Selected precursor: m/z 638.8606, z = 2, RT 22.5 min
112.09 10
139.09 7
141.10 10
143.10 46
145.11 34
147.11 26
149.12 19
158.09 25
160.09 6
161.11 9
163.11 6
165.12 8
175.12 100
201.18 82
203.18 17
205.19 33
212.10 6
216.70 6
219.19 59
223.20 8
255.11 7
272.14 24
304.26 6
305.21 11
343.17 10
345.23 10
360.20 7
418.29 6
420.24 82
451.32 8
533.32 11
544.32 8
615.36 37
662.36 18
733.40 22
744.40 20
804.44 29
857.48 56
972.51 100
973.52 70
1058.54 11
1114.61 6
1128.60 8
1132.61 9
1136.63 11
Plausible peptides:
1) (itraq8)-DLEAALANR | very strong
Chemical formula: C47[13C]7H93N16[15N]O18
Cleavages seen: 7 of 8
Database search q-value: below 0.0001
Measured neutral mass: 1275.707 Da
Ions assigned:
y1	175.12
y3	360.20
y5	544.32
y6	615.36
y7	744.40
y8	857.48
b1	420.24
b2	533.32
b3	662.36
b4	733.40
b5	804.44
y1-NH3	158.09
y2-NH3	272.14
y3-NH3	343.17
R-NH3 immonium	112.09
cleaved tag	305.21

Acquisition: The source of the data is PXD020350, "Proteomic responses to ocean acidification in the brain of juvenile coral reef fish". The analysed material came from Acanthochromis polyacanthus. Sample details: material: whole brain; time: juvenile, 5 weeks old; extract: protein, tryptic peptides, SCX fractionated; mixed channels: control and elevated CO2 (short-term, long-term, inter-generational) for sensitive and tolerant parental phenotypes. Digest: trypsin. The mass spectrometer was Q Exactive HF.